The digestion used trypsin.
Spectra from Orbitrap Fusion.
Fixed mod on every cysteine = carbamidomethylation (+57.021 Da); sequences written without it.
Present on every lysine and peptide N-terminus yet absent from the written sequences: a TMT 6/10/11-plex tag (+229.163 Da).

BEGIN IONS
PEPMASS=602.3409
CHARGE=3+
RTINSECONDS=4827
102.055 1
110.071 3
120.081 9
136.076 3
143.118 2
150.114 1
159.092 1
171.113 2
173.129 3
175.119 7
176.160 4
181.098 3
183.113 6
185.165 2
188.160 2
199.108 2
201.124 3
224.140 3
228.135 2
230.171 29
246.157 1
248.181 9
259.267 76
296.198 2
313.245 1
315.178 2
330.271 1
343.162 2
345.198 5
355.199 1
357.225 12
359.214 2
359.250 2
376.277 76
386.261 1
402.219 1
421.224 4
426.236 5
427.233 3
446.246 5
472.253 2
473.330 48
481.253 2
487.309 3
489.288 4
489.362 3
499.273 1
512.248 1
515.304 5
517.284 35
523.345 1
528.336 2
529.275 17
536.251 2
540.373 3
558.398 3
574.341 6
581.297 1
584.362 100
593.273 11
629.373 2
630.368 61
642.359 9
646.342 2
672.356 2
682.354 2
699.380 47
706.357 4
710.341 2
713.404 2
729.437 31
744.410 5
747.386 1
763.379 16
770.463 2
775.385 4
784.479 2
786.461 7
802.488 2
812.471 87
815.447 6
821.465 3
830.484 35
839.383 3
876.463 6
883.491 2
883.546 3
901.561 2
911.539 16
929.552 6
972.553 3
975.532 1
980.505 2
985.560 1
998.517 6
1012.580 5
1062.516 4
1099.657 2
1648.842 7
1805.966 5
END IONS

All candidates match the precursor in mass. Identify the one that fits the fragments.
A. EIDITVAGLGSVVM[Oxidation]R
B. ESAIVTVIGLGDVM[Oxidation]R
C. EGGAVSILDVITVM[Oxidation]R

ESAIVTVIGLGDVM[Oxidation]R, candidate B.

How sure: 0.99
Peaks accounted for: 175.119: y1, 421.224: y3, 536.251: y4, 593.273: y5, 706.357: y6, 763.379: y7, 876.463: y8, 975.532: y9, 359.214: b1, 446.246: b2, 517.284: b3, 630.368: b4, 729.437: b5, 830.484: b6, 929.552: b7, 1099.657: b9, 357.225: y3-64, 472.253: y4-64, 529.275: y5-64, 642.359: y6-64, 699.380: y7-64, 1012.580: y10-64, 499.273: b3-18, 812.471: b6-18, 911.539: b7-18, 489.288: a3, 802.488: a6, 901.561: a7, 228.135: int(GLG), 343.162: int(GLGD), 102.055: immonium E, 230.171: cleaved tag